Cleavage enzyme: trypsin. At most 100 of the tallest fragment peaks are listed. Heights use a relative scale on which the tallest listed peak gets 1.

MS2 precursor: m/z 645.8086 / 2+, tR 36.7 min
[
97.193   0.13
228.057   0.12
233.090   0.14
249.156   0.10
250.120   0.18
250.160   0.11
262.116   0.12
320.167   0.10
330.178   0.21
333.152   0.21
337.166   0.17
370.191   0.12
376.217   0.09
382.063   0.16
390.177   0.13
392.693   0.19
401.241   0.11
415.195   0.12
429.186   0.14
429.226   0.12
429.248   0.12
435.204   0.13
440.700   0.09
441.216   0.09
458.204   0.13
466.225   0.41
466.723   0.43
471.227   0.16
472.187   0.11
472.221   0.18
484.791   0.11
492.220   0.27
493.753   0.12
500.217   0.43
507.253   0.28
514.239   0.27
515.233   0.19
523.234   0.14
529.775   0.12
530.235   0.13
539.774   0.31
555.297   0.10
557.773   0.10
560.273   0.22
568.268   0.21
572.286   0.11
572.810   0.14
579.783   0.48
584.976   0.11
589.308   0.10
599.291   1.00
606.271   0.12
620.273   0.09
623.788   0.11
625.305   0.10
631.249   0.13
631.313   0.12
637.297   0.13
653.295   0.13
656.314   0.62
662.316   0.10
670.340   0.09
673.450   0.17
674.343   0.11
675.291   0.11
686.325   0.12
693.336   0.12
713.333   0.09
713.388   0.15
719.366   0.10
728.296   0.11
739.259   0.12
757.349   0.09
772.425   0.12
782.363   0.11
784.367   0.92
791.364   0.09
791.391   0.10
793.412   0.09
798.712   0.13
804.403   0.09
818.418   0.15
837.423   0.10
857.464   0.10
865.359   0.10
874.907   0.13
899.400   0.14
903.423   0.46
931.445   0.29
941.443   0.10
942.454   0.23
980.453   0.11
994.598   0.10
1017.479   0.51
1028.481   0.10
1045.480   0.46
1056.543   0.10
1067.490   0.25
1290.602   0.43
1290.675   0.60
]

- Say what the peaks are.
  [(507.253, "y4"), (791.391, "y7 +VGQ"), (429.186, "b4"), (500.217, "b5 +A"), (599.291, "b6 +V"), (656.314, "b7 +G"), (784.367, "b8 +Q"), (392.693, "b8²⁺"), (931.445, "b9 +F"), (466.225, "b9²⁺"), (1045.480, "b10 +N"), (579.783, "b11²⁺ +I"), (514.239, "b10-H2O²⁺"), (1017.479, "a10"), (637.297, "precursor-NH3²⁺"), (333.152, "int(GQF)"), (390.177, "int(QFN)"), (466.723, "b9²⁺ 13C")]

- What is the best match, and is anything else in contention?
  AGHYAVGQFNIN (99%)